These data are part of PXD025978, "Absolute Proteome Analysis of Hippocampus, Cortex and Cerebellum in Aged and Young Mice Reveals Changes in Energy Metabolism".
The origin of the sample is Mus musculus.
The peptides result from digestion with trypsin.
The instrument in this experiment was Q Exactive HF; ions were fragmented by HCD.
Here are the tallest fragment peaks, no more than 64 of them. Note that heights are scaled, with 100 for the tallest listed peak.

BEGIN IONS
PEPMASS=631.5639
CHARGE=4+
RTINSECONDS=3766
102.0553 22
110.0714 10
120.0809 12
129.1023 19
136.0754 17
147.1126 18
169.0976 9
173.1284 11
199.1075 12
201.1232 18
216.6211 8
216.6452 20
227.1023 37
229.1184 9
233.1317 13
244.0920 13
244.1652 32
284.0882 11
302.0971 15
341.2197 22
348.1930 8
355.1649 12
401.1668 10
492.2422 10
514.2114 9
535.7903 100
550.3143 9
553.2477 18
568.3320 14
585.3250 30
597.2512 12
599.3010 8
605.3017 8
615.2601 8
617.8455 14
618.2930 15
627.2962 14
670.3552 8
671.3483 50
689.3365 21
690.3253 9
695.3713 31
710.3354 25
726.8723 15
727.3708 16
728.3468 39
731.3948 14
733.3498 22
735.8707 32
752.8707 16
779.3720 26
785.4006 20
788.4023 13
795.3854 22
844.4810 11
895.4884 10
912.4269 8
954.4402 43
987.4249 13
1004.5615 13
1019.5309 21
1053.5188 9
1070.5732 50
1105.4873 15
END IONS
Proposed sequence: IPATEDTPEVEGDVPELYHQRK
P(correct): 99%
Calculated mass: 2522.2289 Da
Error: -1.0 ppm
Intensity explained: 57%
Bonds covered: 11 of 21
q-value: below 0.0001
Source protein: KIF-binding protein (Kifbp, Q6ZPU9)
Interpreted peaks: imm. E = 102.06; imm. H = 110.07; y1-18 = 129.10; imm. Y = 136.08; y1 = 147.11; int(PA) = 169.10; int(TP) = 199.11; int(EV-28) = 201.12; int(PE) = 227.10; int(EV) = 229.12; int(EGD-18) = 284.09; int(EGD) = 302.10; int(VEGD) = 401.17; int(PATED) = 514.21; y8(2+) = 535.79; y4 = 568.33; y9(2+) = 585.33; y15(3+) = 599.30; int(PATEDT) = 615.26; b6 = 627.30; y11(2+) = 671.35; b7-18 = 710.34; b7 = 728.35; y5 = 731.39; y12(2+) = 735.87; y13(2+) = 785.40; y6 = 844.48; b9 = 954.44; b10 = 1053.52; y8 = 1070.57